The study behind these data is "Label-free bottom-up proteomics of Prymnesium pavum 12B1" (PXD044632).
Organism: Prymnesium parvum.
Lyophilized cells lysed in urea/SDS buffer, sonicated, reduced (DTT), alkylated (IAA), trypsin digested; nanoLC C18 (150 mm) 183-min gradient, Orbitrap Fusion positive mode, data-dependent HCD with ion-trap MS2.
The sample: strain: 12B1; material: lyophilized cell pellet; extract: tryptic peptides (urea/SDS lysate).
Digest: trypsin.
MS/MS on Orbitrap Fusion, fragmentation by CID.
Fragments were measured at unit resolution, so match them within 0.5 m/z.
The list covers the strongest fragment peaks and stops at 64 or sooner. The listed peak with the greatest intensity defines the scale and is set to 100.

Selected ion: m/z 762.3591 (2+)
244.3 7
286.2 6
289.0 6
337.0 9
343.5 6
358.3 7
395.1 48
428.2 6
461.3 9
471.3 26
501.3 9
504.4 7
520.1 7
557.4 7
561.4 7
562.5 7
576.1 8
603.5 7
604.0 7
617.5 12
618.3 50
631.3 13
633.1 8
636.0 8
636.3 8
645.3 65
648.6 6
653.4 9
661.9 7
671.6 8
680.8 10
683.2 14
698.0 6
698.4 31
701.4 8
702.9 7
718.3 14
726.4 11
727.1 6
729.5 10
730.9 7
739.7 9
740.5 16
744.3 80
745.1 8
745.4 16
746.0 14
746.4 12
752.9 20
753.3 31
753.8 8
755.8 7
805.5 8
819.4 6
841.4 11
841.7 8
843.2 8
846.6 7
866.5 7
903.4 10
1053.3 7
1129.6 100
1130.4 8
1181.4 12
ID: YAC[Carbamidomethyl]PEGYPDKPVK
Confidence: 0.99
Mods: carbamidomethylation on C3
Elemental formula: C69H102N16O21S
Precursor error: -5.9 ppm
Matched intensity: 37%
Source protein: ATP-grasp domain-containing protein (AB1Y20_020128, A0AB34JWF2)
Measured neutral mass: 1522.704 Da
Order taken from the database: Y1-A2, P4-E5, P8-D9, P11-K13
Fragment assignments: 395.1 (b3+), 471.3 (y4+), 645.3 (y11++), 683.2 (y6+), 753.3 (parent-H2O++), 841.4 (b7+), 846.6 (y7+), 903.4 (y8+), 1053.3 (b9+), 1129.6 (y10+), 1130.4 (y10+ isotope), 1181.4 (b10+)